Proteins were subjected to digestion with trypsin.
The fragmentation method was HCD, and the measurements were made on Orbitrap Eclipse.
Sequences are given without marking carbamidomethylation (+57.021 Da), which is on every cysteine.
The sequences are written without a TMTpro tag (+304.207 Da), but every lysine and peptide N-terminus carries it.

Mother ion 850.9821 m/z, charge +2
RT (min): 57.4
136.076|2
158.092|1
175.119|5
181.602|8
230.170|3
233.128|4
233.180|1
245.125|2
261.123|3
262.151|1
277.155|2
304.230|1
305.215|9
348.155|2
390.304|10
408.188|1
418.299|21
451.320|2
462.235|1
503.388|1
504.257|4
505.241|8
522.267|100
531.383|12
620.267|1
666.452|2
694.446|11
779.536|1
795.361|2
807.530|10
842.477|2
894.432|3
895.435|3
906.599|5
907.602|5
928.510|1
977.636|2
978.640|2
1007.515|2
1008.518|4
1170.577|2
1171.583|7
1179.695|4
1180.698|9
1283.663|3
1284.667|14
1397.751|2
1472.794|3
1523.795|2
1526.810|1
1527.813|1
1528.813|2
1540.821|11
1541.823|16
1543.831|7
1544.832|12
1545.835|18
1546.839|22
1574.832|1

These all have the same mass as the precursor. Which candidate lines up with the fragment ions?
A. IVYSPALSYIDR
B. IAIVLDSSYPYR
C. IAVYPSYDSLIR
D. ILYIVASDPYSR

(D)

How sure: 99%
Marked peaks: y1 (175.119), y2 (262.151), y4 (522.267), y7 (795.361), y8 (894.432), y9 (1007.515), y9 2+ (504.257), y10 (1170.577), y11 (1283.663), b1 (418.299), b2 (531.383), b3 (694.446), b4 (807.530), b5 (906.599), b6 (977.636), b8 (1179.695), y1-NH3 (158.092), y2-NH3 (245.125), y3-NH3 (408.188), y4-NH3 (505.241), y5-NH3 (620.267), a1 (390.304), a2 (503.388), a3 (666.452), a4 (779.536), internal PY-CO (233.128), internal PY (261.123), internal LY (277.155), internal PYS (348.155), imm Y (136.076), cleaved tag (305.215), y8 isotope (895.435), b5 isotope (907.602)